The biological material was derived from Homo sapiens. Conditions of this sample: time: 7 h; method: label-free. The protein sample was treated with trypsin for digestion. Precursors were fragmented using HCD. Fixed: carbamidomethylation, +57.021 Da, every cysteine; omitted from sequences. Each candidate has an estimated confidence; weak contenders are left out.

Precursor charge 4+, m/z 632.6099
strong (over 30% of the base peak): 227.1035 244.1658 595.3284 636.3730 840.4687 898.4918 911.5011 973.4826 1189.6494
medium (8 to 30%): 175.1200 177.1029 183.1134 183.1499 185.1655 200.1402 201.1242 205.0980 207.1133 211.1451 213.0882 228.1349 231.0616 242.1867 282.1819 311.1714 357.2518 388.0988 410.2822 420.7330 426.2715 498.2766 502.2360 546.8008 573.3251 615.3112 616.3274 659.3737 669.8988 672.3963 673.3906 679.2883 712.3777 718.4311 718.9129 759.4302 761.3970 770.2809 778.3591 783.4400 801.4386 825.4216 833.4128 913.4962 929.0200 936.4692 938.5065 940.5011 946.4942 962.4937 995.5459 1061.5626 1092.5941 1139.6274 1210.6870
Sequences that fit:
#1 KAPLPEFGAVSLKPPPPEVTDLPK, 0.99
Calculated mass: 2526.4098 Da | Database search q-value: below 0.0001 | Source protein: PML-RARA-regulated adapter molecule 1 (PRAM1, Q96QH2) | Residues: 58-81 | Order not shown by the fragments: K1-A2, P3-L4, P5-E6, S11-L12, T20-D21, P23-K24
Interpreted peaks:
ion	m/z
y11+	1189.6494
y8+	898.4918
y11++	595.3284
b9+	911.5011
b6+	636.3730
y2+	244.1658
b8+	840.4687
internal PE	227.1035
internal SL	201.1242
y10+	1092.5941
y9+	995.5459
b4+	410.2822
b14++	718.4311
y6+	672.3963
y5+	573.3251
y7+	801.4386
y9++	498.2766
b12+	1210.6870
b7+	783.4400
internal GAV	228.1349
y10++	546.8008
internal PL	211.1451
internal FG-CO	177.1029
b8++	420.7330
y3+	357.2518
b13++	669.8988
internal FG	205.0980
b2+	200.1402
y12++	659.3737
internal SLKP	426.2715
internal PL-CO	183.1499
internal LK	242.1867
internal APL	282.1819
y14++	759.4302
b2-NH3+	183.1134